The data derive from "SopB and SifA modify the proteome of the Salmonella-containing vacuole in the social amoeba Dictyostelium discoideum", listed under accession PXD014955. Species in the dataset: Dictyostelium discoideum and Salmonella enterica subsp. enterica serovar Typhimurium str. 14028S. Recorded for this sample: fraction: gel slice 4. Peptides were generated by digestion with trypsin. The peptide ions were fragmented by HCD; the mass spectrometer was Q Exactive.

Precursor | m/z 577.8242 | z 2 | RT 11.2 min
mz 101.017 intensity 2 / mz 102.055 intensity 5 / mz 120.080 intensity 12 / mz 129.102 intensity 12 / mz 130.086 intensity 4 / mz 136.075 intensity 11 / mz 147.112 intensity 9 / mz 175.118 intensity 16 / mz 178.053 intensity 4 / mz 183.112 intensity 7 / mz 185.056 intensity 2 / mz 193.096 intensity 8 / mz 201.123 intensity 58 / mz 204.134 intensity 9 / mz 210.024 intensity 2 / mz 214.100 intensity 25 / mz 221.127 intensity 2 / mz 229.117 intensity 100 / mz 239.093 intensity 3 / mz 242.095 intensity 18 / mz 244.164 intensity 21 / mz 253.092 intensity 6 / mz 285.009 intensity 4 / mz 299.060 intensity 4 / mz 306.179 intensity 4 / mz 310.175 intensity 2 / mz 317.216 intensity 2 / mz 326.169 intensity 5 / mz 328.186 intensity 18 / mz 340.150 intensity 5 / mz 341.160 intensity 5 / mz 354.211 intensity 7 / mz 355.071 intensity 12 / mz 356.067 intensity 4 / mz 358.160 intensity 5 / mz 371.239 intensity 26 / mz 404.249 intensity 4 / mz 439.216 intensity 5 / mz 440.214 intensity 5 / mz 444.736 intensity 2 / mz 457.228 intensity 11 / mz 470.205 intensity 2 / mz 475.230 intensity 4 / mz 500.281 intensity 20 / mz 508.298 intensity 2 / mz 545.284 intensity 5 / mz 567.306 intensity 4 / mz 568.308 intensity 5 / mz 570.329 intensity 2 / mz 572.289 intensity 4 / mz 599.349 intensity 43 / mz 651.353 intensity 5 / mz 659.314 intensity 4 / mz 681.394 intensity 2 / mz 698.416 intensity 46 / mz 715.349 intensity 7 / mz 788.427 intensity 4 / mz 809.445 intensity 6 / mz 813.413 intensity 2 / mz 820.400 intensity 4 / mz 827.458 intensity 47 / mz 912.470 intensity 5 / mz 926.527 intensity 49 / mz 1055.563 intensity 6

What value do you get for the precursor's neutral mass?
It is 1153.634 Da, since (m/z − 1.00728) × 2 gives that value.

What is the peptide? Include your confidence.
VEVQ(+0.98)VVEPVR
Certainty: confident, 99%

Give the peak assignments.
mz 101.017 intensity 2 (n/a) / mz 102.055 intensity 5 (imm. E) / mz 120.080 intensity 12 (n/a) / mz 129.102 intensity 12 (n/a) / mz 130.086 intensity 4 (n/a) / mz 136.075 intensity 11 (n/a) / mz 147.112 intensity 9 (n/a) / mz 175.118 intensity 16 (y1) / mz 178.053 intensity 4 (n/a) / mz 183.112 intensity 7 (n/a) / mz 185.056 intensity 2 (n/a) / mz 193.096 intensity 8 (n/a) / mz 201.123 intensity 58 (a2) / mz 204.134 intensity 9 (n/a) / mz 210.024 intensity 2 (n/a) / mz 214.100 intensity 25 (n/a) / mz 221.127 intensity 2 (n/a) / mz 229.117 intensity 100 (b2) / mz 239.093 intensity 3 (n/a) / mz 242.095 intensity 18 (n/a) / mz 244.164 intensity 21 (n/a) / mz 253.092 intensity 6 (n/a) / mz 285.009 intensity 4 (n/a) / mz 299.060 intensity 4 (n/a) / mz 306.179 intensity 4 (n/a) / mz 310.175 intensity 2 (b3-H2O) / mz 317.216 intensity 2 (n/a) / mz 326.169 intensity 5 (int(VEP)) / mz 328.186 intensity 18 (b3) / mz 340.150 intensity 5 (int(EVQ(+0.98)-H2O)) / mz 341.160 intensity 5 (n/a) / mz 354.211 intensity 7 (y3-NH3) / mz 355.071 intensity 12 (n/a) / mz 356.067 intensity 4 (n/a) / mz 358.160 intensity 5 (int(EVQ(+0.98))) / mz 371.239 intensity 26 (y3) / mz 404.249 intensity 4 (n/a) / mz 439.216 intensity 5 (b4-H2O) / mz 440.214 intensity 5 (n/a) / mz 444.736 intensity 2 (n/a) / mz 457.228 intensity 11 (b4) / mz 470.205 intensity 2 (n/a) / mz 475.230 intensity 4 (n/a) / mz 500.281 intensity 20 (y4) / mz 508.298 intensity 2 (n/a) / mz 545.284 intensity 5 (n/a) / mz 567.306 intensity 4 (n/a) / mz 568.308 intensity 5 (n/a) / mz 570.329 intensity 2 (n/a) / mz 572.289 intensity 4 (n/a) / mz 599.349 intensity 43 (y5) / mz 651.353 intensity 5 (n/a) / mz 659.314 intensity 4 (n/a) / mz 681.394 intensity 2 (y6-NH3) / mz 698.416 intensity 46 (y6) / mz 715.349 intensity 7 (n/a) / mz 788.427 intensity 4 (n/a) / mz 809.445 intensity 6 (y7-H2O) / mz 813.413 intensity 2 (n/a) / mz 820.400 intensity 4 (n/a) / mz 827.458 intensity 47 (y7) / mz 912.470 intensity 5 (n/a) / mz 926.527 intensity 49 (y8) / mz 1055.563 intensity 6 (y9)